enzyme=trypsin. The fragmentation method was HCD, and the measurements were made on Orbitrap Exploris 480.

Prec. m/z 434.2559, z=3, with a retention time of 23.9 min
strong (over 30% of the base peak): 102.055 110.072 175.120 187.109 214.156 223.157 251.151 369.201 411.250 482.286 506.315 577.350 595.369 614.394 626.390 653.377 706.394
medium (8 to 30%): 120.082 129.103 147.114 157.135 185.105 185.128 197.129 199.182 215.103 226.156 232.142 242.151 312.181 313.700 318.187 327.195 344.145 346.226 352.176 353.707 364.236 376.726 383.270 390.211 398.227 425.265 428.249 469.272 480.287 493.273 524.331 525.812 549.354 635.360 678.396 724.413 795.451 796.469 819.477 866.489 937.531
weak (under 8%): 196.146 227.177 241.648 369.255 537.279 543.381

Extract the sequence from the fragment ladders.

At charge 3+, a precursor m/z of 434.2559 gives a neutral mass of 1299.746 Da.

y-ion ladder, read starting at the C-terminus, from H2O plus a proton (19.018):
y1 175.120: +156.102 = R
y2 232.142: +57.022 = G
y3 369.201: +137.059 = H
y4 482.286: +113.085 = L/I
y5 595.369: +113.083 = L/I
y6 724.413: +129.044 = E
y7 795.451: +71.038 = A
y8 866.489: +71.038 = A
y9 937.531: +71.042 = A
The whole peptide (MH+) lies 363.22 above the last y ion, matching an unread stretch

The b-ion series, read from the N-terminus, with a start of 1.007 (one proton):
b2 251.151: +250.144 = possibly H + L/I (order not shown)
b3 364.236: +113.085 = L/I
b5 506.315: +142.079 = maybe A + A
b6 577.350: +71.035 = A
b7 706.394: +129.044 = E
b8 819.477: +113.083 = L/I

Together the steps give (250.144 Da)LAAAELLHGR, with each open stretch written as its mass. I and L are not distinguished.

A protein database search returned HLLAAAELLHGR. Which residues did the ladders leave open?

HL accounts for the 250.144 gap (calc. 250.143).
Total: 1299.741 Da calculated, 1299.746 Da from the precursor.

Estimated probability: 0.99
Fragment assignments:
| m/z | ion |
|---|---|
| 102.055 | imm. E |
| 110.072 | imm. H |
| 157.135 | int(LA-CO) |
| 175.120 | y1 |
| 185.105 | y3++ |
| 185.128 | int(LA) |
| 199.182 | int(LL-CO) |
| 223.157 | a2 |
| 227.177 | int(LL) |
| 232.142 | y2 |
| 241.648 | y4++ |
| 251.151 | b2 |
| 346.226 | b3-H2O |
| 352.176 | y3-NH3 |
| 353.707 | y6-H2O++ |
| 364.236 | b3 |
| 369.201 | y3 |
| 369.255 | int(LLAA) |
| 398.227 | y7++ |
| 428.249 | parent-H2O+++ |
| 469.272 | y9++ |
| 482.286 | y4 |
| 506.315 | b5 |
| 525.812 | y10++ |
| 549.354 | a6 |
| 577.350 | b6 |
| 595.369 | y5 |
| 678.396 | a7 |
| 706.394 | b7 |
| 724.413 | y6 |
| 795.451 | y7 |
| 819.477 | b8 |
| 866.489 | y8 |
| 937.531 | y9 |